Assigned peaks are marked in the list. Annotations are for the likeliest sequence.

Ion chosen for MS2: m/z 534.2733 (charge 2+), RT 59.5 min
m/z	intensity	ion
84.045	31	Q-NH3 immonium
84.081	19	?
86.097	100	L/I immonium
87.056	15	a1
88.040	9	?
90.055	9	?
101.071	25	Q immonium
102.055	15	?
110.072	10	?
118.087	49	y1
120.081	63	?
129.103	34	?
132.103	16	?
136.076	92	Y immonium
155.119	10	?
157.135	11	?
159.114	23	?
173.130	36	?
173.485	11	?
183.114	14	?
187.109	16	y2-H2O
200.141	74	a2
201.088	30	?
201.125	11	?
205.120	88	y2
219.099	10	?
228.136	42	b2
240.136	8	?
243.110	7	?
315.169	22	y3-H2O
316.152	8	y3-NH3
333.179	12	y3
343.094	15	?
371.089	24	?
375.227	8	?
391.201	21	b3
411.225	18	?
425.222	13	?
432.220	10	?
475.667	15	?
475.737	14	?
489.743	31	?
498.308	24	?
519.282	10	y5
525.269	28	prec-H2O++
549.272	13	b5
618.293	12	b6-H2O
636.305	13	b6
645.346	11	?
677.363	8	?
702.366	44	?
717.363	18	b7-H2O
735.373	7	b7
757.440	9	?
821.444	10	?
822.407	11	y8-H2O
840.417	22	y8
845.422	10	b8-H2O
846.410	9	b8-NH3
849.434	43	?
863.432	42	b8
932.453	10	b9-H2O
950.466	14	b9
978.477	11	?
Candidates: {"NLYGTSVQSV": 0.99}
Mods: none
Mass error: +2.4 ppm
Backbone bonds with an ion: 7 of 9

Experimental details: Derived from Homo sapiens. Conditions of this sample: run type: fraction series; strain: SK-N-MC expressing HLA-A*02:01; material: cells; health: Ewing sarcoma; treatment: interferon gamma; dose: 100 IU/mL; time: 24 h; extract: HLA class I peptides (bb7.2 immunoprecipitation); fraction: 6. Protease digestion: not performed. Instrument: Orbitrap Fusion (fragmentation by HCD).